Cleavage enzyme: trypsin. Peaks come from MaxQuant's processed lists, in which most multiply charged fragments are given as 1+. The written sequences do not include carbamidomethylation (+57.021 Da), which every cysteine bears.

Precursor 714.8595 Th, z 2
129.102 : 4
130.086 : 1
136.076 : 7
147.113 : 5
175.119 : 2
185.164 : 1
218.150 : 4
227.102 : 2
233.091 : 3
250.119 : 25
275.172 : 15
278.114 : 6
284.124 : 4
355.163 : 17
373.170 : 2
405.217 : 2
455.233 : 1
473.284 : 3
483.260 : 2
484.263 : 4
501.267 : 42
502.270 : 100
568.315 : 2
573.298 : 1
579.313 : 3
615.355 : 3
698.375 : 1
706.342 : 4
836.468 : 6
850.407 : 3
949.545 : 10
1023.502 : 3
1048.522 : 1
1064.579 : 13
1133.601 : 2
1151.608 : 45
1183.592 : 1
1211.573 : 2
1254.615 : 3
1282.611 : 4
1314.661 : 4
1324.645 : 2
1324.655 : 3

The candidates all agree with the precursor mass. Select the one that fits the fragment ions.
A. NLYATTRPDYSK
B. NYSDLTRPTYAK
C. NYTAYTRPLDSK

The answer is B, NYSDLTRPTYAK.

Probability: 99%
Explained peaks: y1-18 at 129.102; y1-17 at 130.086; imm(Y) at 136.076; y1 at 147.113; y2 at 218.150; a2 at 250.119; b2 at 278.114; y5 at 579.313; precursor-17^2 at 706.342; y7 at 836.468; b7 at 850.407; y8 at 949.545; b9 at 1048.522; y9 at 1064.579; y10-18 at 1133.601; y10 at 1151.608; b10 at 1211.573; a11 at 1254.615; b11 at 1282.611; y11 at 1314.661